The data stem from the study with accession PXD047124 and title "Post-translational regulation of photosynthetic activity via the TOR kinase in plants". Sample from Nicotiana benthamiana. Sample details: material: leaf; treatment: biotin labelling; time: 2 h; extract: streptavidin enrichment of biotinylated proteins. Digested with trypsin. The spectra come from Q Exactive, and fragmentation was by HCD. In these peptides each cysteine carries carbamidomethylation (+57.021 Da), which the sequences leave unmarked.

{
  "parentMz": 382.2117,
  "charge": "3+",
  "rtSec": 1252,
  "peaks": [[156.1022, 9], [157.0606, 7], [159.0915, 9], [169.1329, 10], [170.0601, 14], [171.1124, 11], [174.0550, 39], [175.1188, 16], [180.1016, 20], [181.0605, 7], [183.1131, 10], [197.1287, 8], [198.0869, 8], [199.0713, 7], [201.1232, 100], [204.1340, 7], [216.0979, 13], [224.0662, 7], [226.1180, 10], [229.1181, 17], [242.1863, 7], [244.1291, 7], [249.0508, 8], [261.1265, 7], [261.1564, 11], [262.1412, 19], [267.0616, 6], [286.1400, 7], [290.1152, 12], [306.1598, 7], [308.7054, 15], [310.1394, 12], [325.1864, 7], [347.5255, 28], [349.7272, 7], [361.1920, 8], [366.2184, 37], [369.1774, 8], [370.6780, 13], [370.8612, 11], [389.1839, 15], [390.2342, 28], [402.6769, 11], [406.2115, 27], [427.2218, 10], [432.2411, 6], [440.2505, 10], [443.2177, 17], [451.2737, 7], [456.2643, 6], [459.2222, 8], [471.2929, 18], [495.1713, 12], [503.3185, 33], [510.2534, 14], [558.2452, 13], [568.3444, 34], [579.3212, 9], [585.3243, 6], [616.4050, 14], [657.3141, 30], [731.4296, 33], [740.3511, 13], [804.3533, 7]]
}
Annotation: 262.14 = y2 +DK; 390.23 = y3 +K; 503.32 = y4 +L; 616.41 = y5 +L; 308.71 = y5^2; 731.43 = y6 +D; 366.22 = y6^2; 451.27 = y8^2 +GI; 244.13 = y2-18; 216.10 = a2; 286.14 = internal GID
Proposed sequence: NEGIDLLKDK (confidence 99%)
Mods: none; Formula: C49H85N13O18; Monoisotopic mass: 1143.6136 Da; Precursor mass error: -0.2 ppm; Share of listed intensity explained: 22%